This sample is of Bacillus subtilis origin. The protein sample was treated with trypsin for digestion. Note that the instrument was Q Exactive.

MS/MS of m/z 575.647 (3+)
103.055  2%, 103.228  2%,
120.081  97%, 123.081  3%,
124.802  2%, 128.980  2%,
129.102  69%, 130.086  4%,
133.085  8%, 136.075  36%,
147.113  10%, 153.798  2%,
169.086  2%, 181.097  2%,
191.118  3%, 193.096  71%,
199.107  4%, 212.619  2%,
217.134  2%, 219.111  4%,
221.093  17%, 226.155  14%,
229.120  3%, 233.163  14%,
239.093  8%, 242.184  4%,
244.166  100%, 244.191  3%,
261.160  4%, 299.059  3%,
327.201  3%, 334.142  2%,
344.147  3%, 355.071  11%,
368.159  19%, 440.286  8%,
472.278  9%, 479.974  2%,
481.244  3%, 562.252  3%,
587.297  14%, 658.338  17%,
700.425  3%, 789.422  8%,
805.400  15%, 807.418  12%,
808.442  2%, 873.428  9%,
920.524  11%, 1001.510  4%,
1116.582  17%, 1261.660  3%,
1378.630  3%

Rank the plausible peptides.
GYFIKPTIFADLDPK
Assignment confidence: very strong, 99%

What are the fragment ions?
244.17  y(2)
120.08  F immonium
193.10  a(2)
129.10  y(1)-H2O
136.08  Y immonium
368.16  b(3)
1116.58  y(10)
658.34  y(6)
221.09  b(2)
805.40  y(7)
233.16  internal FI-CO
226.16  y(2)-H2O
587.30  y(5)
920.52  b(8)
147.11  y(1)
472.28  y(4)
789.42  b(7)-H2O
440.29  internal IKPT
219.11  internal FA
242.18  internal IK
261.16  internal FI
1001.51  y(9)-H2O
199.11  internal PT
130.09  y(1)-NH3
327.20  internal KPT
344.15  internal DLD
191.12  internal FA-CO
229.12  internal DL
481.24  b(4)
334.14  internal FAD
181.10  internal PT-H2O